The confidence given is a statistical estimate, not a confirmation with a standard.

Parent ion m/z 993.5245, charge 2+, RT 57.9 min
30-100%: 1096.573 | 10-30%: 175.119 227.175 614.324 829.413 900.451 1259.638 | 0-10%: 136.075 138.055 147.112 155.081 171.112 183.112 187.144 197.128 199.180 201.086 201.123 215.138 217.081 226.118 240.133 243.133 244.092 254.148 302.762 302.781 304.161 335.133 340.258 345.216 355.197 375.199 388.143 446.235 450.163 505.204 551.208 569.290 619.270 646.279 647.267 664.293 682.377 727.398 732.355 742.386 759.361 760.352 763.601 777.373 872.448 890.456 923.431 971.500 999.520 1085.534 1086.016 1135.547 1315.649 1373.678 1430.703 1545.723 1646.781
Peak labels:
mz,ion
175.12,y1+ +R
304.16,y2+ +E
375.20,y3+ +A
446.24,y4+ +A
614.32,y6+ +PA
742.39,y8+ +GA
829.41,y9+ +S
900.45,y10+ +A
999.52,y11+ +V
1096.57,y12+ +P
1259.64,y13+ +Y
1373.68,y14+ +N
1430.70,y15+ +G
1545.72,y16+ +D
1646.78,y17+ +T
227.18,b2+ +IL
340.26,b3+ +I
727.40,b7+
890.46,b8+ +Y
872.45,b8-H2O+
199.18,a2+
171.11,int VA
187.14,int IT-CO
197.13,int PV
201.09,int AE
215.14,int IT
217.08,int TD
226.12,int GAP
240.13,int APA
335.13,int GNY
355.20,int PVAS
388.14,int TDGN
450.16,int DGNY
136.08,Y immonium
Proposed sequence: ILITDGNYPVASGAPAAAER
How sure: high
Chemical formula: C87H140N24O29; Matched intensity: 84%; Bonds covered: 16 of 19; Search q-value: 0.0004

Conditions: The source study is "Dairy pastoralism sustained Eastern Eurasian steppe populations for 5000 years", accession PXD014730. Recorded for this sample: organism: Homo sapiens (ancient); material: dental calculus; extract: demineralized, SP3 protein extraction. The protease here was trypsin. Spectrometer: Q Exactive.